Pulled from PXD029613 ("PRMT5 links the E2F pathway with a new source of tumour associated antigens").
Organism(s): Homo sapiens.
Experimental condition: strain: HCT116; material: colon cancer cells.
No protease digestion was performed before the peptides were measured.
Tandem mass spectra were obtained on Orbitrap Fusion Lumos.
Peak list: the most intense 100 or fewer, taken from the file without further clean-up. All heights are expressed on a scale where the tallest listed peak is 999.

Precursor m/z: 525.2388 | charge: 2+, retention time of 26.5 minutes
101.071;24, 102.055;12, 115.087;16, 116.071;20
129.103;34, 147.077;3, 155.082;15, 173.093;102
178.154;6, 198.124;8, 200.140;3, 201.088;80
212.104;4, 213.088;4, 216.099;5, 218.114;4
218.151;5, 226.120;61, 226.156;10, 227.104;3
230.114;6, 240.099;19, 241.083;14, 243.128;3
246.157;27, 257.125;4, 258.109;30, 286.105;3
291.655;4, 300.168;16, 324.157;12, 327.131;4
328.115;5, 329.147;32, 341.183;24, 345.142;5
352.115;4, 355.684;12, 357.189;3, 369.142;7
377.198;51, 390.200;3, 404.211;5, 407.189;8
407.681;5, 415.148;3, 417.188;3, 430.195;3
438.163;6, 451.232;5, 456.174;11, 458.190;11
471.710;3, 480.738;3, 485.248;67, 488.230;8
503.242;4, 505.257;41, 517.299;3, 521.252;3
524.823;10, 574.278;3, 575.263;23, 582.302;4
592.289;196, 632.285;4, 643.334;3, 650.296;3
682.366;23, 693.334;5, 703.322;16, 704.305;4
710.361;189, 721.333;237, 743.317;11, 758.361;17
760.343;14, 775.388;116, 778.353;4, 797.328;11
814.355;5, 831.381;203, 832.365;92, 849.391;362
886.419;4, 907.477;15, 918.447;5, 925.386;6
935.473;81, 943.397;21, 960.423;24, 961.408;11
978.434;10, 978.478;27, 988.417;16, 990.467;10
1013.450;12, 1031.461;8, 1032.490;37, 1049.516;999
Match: AEQESQMRA
Assignment confidence: 99%
Modifications: none
Molecular formula: C40H68N14O17S
Share of listed intensity explained: 45%
Bonds covered: 8 of 8
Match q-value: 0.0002
Stretches of unproven order: none
Labelled peaks:
101.071: imm(Q)
102.055: imm(E)
173.093: a(2)
201.088: b(2)
216.099: internal SQ
230.114: internal EQ-CO
240.099: internal EQ-H2O
246.157: y(2)
258.109: internal EQ
327.131: internal QES-H2O
329.147: b(3)
345.142: internal QES
377.198: y(3)
430.195: a(4)
458.190: b(4)
471.710: b(8)-H2O 2+
488.230: y(4)-NH3
503.242: internal SQMR
505.257: y(4)
574.278: y(5)-H2O
575.263: y(5)-NH3
592.289: y(5)
703.322: y(6)-H2O
704.305: y(6)-NH3
721.333: y(6)
831.381: y(7)-H2O
832.365: y(7)-NH3
849.391: y(7)
943.397: b(8)-NH3
960.423: b(8)
961.408: y(8)-NH3
978.434: y(8)